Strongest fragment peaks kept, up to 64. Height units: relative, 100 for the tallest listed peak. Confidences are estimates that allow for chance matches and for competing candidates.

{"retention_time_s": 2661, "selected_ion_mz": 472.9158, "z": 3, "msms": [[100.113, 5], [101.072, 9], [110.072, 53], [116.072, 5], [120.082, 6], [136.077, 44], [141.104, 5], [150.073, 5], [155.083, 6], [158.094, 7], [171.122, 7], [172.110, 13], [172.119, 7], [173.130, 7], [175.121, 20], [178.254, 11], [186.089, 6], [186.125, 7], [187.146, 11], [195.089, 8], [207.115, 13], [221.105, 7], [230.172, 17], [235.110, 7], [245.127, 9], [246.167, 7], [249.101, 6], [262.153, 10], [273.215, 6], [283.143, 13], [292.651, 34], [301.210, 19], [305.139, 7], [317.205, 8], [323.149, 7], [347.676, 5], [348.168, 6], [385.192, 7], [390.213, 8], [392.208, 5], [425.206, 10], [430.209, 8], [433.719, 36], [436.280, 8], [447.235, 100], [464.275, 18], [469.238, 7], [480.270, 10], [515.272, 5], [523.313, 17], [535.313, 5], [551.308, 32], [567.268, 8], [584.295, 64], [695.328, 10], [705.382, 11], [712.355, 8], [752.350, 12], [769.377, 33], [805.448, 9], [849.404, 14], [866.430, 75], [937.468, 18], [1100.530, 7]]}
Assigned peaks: no ion series assigned
Proposed peptide: unknown
Neutral mass: 1415.726 Da

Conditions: Sampled organism(s): Desulfitobacterium hafniense DCB-2. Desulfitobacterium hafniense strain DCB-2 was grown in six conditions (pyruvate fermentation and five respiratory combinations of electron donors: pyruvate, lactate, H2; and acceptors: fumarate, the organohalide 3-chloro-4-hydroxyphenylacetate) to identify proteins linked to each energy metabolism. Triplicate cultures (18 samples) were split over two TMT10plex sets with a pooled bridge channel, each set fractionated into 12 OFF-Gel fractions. Sample conditions: strain: DCB-2; material: cells; extract: OFF-Gel peptide fraction; fraction: 11. Digested with trypsin. Fragmentation: HCD; instrument: Orbitrap Fusion Lumos.